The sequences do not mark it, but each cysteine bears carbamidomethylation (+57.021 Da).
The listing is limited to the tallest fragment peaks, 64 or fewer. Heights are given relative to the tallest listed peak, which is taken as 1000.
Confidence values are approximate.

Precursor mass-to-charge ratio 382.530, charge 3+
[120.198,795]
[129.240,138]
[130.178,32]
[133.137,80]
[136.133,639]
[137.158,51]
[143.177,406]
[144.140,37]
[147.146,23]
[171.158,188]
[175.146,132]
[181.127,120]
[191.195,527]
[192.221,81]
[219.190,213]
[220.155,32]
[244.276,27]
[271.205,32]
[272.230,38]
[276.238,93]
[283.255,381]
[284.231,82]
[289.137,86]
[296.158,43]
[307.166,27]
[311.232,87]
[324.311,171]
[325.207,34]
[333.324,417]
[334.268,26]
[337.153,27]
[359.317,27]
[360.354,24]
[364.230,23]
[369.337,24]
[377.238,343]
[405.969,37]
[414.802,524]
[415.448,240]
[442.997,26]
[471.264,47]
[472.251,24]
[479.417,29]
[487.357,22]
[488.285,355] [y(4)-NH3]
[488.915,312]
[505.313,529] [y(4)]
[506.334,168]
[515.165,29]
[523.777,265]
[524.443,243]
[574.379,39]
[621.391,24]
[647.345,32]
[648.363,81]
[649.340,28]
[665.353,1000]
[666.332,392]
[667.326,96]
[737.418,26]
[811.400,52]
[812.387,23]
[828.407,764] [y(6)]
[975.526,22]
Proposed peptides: {"VAFYCKTTR": 0.75, "something unlisted": 0.25}

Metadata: The sample: run type: standard. Ions fragmented via HCD. No biological sample was used; the peptides were synthesised.